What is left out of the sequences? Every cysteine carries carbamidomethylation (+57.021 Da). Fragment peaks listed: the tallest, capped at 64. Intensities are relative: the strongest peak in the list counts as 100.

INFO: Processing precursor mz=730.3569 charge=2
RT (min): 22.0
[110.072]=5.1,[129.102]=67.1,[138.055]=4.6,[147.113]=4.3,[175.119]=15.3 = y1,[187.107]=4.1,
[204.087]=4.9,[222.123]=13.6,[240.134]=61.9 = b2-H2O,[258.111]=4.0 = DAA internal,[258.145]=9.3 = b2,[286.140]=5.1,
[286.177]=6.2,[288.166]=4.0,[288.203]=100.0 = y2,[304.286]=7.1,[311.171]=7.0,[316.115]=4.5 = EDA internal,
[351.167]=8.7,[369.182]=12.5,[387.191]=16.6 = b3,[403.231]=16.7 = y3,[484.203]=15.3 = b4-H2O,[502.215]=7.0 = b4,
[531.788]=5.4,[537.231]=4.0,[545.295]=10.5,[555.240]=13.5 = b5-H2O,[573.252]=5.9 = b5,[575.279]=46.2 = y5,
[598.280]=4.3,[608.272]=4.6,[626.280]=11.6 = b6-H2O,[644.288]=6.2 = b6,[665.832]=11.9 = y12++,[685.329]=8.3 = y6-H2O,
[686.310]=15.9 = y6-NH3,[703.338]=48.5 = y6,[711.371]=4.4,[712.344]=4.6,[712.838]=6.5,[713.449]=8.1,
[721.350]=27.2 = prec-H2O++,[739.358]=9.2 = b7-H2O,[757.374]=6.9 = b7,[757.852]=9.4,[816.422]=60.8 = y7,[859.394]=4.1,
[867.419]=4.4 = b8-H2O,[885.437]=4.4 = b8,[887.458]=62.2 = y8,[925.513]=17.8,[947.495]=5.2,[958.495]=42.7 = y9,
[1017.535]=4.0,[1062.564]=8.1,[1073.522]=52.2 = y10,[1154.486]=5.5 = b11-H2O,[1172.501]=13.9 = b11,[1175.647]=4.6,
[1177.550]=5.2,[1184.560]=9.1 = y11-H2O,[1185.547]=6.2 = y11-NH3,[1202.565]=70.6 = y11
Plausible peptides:
1. EKEDAALQGDDLR [0.99]
Monoisotopic mass: 1458.6951 Da
Source protein: Ubiquitin-like domain-containing protein (TGGT1_207240, A0A125YFE7)
Protein positions: 20-32
Protein's organism: Toxoplasma gondii
Neutral mass: 1458.699 Da
Order not fixed by the main ion series: G9-D10

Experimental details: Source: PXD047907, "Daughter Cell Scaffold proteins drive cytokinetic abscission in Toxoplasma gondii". Source species: Toxoplasma gondii GT1. The study characterises Daughter Cell Scaffold proteins (DCS1, DCS2, PP2A-B2/DCS3) needed for cytokinetic abscission in Toxoplasma gondii tachyzoites. HA-tagged auxin-degradable strains and the parental Tir1 strain were used in anti-HA co-immunoprecipitations, with input and bound fractions analysed by mass spectrometry to find interacting partners. The sample: material: tachyzoites. Peptides were produced with trypsin as the protease. The spectra were recorded on Q Exactive.